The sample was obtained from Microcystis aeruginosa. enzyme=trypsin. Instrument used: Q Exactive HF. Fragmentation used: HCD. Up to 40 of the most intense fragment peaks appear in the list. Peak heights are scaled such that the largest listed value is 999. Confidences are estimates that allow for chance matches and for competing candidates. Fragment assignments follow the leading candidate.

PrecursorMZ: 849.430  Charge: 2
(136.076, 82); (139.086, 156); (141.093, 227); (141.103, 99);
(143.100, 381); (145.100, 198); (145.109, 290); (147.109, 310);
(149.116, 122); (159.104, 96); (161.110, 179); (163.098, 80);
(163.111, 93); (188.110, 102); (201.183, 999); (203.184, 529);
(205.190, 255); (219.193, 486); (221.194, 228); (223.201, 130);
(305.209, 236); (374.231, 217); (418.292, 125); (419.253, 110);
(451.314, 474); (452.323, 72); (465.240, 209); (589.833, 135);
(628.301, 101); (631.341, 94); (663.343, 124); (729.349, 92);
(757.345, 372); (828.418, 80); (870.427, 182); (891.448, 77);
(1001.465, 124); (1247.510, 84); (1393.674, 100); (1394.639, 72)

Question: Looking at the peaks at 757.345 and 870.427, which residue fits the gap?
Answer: Difference 113.082, in line with leucine or isoleucine (L/I) (residue mass 113.084).

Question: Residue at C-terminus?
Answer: Residue: lysine (K).

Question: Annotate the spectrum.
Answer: immonium Y = 136.076; cleaved tag = 305.209; y1 = 451.314; b1 = 465.240; b2 = 628.301; a3 = 729.349; b3 = 757.345; y4 = 828.418; b4 = 870.427; b5 = 1001.465

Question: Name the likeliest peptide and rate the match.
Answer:
- (itraq8)-C(cam)YEIMMDK(itraq8) (prob. 99%)

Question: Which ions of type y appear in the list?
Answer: y1 and y4.

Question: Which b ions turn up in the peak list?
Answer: b1, b2, b3, b4 and b5.